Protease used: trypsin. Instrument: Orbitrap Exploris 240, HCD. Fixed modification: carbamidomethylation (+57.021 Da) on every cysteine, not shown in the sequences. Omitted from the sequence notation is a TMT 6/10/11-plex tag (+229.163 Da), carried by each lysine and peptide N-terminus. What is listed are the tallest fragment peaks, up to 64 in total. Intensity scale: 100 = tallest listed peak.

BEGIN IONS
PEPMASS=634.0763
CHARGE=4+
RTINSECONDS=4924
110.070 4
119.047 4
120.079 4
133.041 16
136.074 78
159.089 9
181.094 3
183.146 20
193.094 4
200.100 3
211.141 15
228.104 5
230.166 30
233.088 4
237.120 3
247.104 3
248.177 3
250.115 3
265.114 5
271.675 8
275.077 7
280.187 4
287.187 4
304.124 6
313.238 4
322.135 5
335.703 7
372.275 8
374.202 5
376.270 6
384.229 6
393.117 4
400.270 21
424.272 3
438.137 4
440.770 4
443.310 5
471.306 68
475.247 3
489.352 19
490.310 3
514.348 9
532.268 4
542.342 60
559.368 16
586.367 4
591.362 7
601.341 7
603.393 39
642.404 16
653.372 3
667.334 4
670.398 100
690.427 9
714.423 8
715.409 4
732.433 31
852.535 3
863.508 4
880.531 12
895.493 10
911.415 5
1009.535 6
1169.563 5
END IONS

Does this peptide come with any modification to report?
No, none.

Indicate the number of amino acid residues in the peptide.
18 residues long.

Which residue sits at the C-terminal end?
That is leucine or isoleucine (L/I).

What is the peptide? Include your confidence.
GIAAQPLYTGYCNYENKI [99%]

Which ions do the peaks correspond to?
[(133.04, "Imm-C(cam)"), (136.07, "Imm-Y"), (183.15, "internal-PL-CO"), (200.10, "internal-AQ"), (211.14, "internal-PL"), (230.17, "intact tag"), (237.12, "internal-YT-CO"), (247.10, "internal-YT-H2O"), (265.11, "internal-YT"), (275.08, "internal-CN"), (287.19, "b1"), (304.12, "internal-YTG-H2O"), (322.14, "internal-YTG"), (372.28, "a2"), (374.20, "internal-PLY"), (400.27, "b2"), (438.14, "internal-YCN"), (443.31, "a3"), (471.31, "b3"), (475.25, "internal-PLYT"), (489.35, "y2"), (514.35, "a4"), (532.27, "internal-PLYTG"), (542.34, "b4"), (586.37, "y3-NH3"), (601.34, "internal-ENK"), (603.39, "y3"), (642.40, "a5"), (653.37, "b5-NH3"), (670.40, "b5"), (714.42, "y4-H2O"), (715.41, "y4-NH3"), (732.43, "y4"), (852.54, "a7"), (863.51, "b7-NH3"), (880.53, "b7"), (895.49, "y5"), (1009.54, "y6"), (1169.56, "y7")]

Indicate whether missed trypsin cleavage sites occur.
The chain stayed uncut after K17, which makes 1.